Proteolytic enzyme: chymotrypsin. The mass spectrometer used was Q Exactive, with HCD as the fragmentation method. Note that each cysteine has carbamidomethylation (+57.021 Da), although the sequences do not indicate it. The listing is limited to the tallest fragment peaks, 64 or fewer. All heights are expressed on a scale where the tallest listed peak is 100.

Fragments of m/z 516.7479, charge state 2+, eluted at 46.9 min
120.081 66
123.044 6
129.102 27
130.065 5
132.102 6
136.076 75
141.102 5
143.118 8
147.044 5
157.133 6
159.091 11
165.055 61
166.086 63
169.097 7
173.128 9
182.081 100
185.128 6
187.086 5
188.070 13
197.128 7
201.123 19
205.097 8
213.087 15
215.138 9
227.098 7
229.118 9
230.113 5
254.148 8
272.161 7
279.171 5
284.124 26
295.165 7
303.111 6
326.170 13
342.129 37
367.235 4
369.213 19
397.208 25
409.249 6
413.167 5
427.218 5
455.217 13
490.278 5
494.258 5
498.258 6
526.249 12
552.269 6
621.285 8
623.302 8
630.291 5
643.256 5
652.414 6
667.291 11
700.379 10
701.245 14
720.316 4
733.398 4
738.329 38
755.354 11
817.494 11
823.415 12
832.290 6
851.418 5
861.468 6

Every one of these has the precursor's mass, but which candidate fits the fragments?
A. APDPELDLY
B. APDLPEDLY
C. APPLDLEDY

Choice B, APDLPEDLY.

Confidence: very strong
Assigned peaks:
136.076	immonium Y
141.102	a2
169.097	b2
182.081	y1
284.124	b3
295.165	y2
326.170	internal-PDL
342.129	internal-PED
369.213	a4
397.208	b4
455.217	internal-DLPE
494.258	b5
552.269	internal-PDLPE
623.302	b6
667.291	internal-PDLPED
720.316	b7-H2O
738.329	b7
823.415	a8
851.418	b8